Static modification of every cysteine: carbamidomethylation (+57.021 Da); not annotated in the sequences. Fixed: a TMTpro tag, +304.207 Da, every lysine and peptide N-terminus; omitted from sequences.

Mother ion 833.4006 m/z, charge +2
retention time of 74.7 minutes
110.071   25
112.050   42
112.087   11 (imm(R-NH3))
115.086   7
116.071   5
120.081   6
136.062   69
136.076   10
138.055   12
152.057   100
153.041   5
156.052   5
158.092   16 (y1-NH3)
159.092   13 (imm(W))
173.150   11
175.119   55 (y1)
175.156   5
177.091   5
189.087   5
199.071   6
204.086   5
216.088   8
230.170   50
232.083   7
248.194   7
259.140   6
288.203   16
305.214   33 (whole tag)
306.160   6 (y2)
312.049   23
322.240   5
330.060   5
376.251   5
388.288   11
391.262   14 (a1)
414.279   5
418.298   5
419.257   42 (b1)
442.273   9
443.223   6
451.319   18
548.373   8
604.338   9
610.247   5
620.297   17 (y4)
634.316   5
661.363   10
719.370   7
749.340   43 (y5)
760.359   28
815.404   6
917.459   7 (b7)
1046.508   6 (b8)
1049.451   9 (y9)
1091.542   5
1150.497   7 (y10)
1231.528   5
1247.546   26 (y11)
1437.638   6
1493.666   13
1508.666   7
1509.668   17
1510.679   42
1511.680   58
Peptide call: NPTGGADEWQMR
Est. probability: 0.99
Calculated mass: 1664.7901 Da
Explained intensity: 29%
Cleavages seen: 7 of 11
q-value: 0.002

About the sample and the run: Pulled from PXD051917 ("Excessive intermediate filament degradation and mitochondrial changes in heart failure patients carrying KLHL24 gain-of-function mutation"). Sample from Homo sapiens. Digestion was done with trypsin. Mass spectrometer: Orbitrap Exploris 480. Fragmentation method: HCD.